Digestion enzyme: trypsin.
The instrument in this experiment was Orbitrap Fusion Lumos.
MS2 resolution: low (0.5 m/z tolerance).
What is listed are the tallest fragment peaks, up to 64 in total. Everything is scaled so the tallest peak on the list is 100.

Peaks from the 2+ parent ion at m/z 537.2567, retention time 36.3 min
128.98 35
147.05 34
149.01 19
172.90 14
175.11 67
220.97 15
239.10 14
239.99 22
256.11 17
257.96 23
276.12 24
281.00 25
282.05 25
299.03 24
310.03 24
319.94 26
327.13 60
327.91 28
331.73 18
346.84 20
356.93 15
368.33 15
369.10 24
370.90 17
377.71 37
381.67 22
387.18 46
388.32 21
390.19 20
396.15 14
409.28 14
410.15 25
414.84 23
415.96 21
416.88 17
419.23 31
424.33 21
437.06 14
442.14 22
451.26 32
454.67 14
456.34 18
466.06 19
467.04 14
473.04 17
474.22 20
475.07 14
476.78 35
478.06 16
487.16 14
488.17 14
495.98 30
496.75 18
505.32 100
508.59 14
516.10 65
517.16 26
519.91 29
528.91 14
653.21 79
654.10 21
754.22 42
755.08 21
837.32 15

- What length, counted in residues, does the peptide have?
  A total of 9 residues.

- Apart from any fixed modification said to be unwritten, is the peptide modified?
  Yes, list oxidation on M3.

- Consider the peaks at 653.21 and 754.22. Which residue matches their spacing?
  Between the peaks lies a gap of 101.01, matching threonine (T), for which the residue mass is 101.05.

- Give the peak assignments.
  175.11: y1; 387.18: y3; 516.10: y4; 653.21: y5; 327.13: y5(2+); 754.22: y6; 377.71: y6(2+); 451.26: y7(2+); 172.90: b2; 319.94: b3; 256.11: y2-H2O; 517.16: y4 isotope; 654.10: y5 isotope; 755.08: y6 isotope

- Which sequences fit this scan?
  GDM[+15.9949]THELVR - 99%